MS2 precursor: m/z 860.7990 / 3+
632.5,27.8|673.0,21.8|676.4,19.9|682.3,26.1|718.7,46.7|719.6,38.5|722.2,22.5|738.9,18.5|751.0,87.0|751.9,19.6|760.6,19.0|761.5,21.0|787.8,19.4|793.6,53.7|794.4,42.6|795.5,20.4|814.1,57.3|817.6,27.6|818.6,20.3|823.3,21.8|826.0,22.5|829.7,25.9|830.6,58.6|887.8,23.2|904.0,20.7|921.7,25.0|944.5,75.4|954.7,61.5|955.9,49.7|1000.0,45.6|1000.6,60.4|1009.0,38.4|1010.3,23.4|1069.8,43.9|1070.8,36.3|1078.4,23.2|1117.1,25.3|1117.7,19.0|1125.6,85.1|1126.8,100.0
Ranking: no peptide assigned

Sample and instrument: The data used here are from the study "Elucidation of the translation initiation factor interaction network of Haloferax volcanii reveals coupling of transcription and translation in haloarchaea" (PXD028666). The sample was sourced from Haloferax volcanii. The study maps the protein-protein interaction network of archaeal translation initiation factors and RNA polymerase subunits in Haloferax volcanii. N-terminally His6-tagged baits were overproduced in deletion or wild-type strains, affinity isolated under high salt, and co-isolated proteins identified by LC-MS/MS, with DHFR-overproducing and empty-vector strains as negative controls, in three biological replicates. Nickel-chelating Sepharose affinity eluates dialyzed, trypsin digested, C18 desalted; nanoLC on 50 cm C18 column, Orbitrap Velos Pro, data-dependent CID or HCD MS/MS; Proteome Discoverer SEQUEST search. Sample conditions: material: cytoplasmic extract, nickel affinity eluate; extract: His6-tag co-affinity isolation, tryptic digest. The proteins were cleaved with trypsin. Recorded with CID fragmentation (instrument: LTQ Orbitrap Velos). Fragments were measured at unit resolution, so match them within 0.5 m/z.